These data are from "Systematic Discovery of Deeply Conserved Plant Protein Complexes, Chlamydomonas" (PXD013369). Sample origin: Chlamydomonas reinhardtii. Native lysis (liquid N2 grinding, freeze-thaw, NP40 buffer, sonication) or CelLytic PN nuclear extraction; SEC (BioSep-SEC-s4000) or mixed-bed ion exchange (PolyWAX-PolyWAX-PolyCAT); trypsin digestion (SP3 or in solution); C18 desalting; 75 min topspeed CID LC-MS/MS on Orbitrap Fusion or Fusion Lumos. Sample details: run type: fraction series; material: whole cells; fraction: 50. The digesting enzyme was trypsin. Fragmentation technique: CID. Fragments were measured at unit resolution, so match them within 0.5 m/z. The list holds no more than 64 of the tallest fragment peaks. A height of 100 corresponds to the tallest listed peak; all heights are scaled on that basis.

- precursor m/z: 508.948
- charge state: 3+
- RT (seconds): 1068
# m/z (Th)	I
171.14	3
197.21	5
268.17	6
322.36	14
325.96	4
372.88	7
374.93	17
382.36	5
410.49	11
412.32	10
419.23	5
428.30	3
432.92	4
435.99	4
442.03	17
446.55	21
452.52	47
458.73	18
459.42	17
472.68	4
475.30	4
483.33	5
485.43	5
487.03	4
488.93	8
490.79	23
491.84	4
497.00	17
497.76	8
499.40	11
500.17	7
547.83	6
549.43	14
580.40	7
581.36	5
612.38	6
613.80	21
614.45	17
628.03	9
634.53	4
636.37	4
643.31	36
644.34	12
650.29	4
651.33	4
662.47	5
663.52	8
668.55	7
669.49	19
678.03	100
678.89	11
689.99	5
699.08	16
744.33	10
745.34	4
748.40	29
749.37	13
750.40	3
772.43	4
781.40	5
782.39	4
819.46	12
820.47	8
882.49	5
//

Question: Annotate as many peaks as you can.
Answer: 475.30 = y3 +HYR | 643.31 = y5 +PA | 322.36 = y5++ | 744.33 = y6 +T | 628.03 = y12++ | 663.52 = y13++ +A | 699.08 = y14++ +A | 668.55 = b8 | 781.40 = b9 +L | 882.49 = b10 +T | 442.03 = b10++ | 499.40 = y9-H2O++ | 644.34 = y5 M+1 | 745.34 = y6 M+1 | 782.39 = b9 M+1

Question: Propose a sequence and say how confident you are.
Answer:
#1 KAAPAAASLTPAHYR	confident, 99%

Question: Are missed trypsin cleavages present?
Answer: Missed after K1; count 1.